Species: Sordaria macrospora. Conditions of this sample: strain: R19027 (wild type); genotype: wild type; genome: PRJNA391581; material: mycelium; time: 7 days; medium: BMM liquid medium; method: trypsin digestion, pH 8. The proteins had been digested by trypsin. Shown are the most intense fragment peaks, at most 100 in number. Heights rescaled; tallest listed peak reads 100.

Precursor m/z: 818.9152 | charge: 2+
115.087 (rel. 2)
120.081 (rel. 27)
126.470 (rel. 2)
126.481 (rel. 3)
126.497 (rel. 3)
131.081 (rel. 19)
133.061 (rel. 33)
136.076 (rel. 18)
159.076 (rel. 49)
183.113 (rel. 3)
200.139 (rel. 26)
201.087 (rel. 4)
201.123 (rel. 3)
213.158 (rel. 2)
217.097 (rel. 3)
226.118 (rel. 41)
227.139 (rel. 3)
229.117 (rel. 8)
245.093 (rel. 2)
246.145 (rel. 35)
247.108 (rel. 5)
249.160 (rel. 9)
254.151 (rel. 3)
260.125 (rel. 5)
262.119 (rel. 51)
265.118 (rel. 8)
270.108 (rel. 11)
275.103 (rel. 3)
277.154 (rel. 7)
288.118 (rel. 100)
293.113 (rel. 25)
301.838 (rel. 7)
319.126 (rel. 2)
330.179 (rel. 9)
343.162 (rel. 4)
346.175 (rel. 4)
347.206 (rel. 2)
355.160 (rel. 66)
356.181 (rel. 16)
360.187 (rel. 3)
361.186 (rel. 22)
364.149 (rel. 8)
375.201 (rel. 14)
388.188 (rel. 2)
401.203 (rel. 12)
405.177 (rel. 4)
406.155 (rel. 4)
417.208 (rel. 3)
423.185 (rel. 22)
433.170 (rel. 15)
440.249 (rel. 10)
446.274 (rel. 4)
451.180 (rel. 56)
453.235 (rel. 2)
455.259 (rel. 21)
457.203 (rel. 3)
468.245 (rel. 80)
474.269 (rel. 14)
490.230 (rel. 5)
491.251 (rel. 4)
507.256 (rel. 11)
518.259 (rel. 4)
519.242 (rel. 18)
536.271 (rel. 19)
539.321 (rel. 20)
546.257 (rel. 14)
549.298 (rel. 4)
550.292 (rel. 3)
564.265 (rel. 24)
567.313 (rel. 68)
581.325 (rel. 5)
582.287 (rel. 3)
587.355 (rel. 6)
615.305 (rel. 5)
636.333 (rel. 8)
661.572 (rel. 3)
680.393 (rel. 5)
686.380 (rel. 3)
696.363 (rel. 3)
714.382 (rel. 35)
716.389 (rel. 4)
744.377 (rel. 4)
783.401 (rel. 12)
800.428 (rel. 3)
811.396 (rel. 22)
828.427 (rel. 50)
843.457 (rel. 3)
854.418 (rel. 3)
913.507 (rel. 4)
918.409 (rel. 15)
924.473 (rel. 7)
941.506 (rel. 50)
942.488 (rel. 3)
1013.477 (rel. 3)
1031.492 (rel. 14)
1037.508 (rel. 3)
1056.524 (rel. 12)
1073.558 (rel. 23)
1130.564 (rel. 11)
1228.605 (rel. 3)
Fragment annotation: 120.081 is immonium F, 131.081 is a2, 133.061 is y1, 136.076 is immonium Y, 159.076 is b2, 229.117 is y2-NH3, 246.145 is y2, 260.125 is a3, 270.108 is b3-H2O, 288.118 is b3, 343.162 is y3-NH3, 355.160 is internal PQE, 360.187 is y3, 361.186 is internal VFN, 364.149 is internal AEY, 375.201 is internal FNI, 423.185 is a4, 433.170 is b4-H2O, 451.180 is b4, 468.245 is internal LPQE, 474.269 is internal LVFN, 490.230 is y4-NH3, 507.256 is y4, 536.271 is a5, 546.257 is b5-H2O, 564.265 is b5, 567.313 is internal PQELV, 714.382 is internal PQELVF, 918.409 is b8, 1031.492 is b9, 1056.524 is y9-NH3, 1073.558 is y9, 1130.564 is b10
Proposed peptides:
#1 SAEYLPQELVFNIN (secure)
Elemental formula: C75H113N17O24; Precursor mass error: +0.9 ppm; Intensity explained: 60%; Cleavages seen: 10 of 13; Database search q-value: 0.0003; Protein: Glutamate decarboxylase (SMACR_12755, A0A8S8ZNC3); Protein's organism: Sordaria macrospora; Peptide ends: one end was not made by the enzyme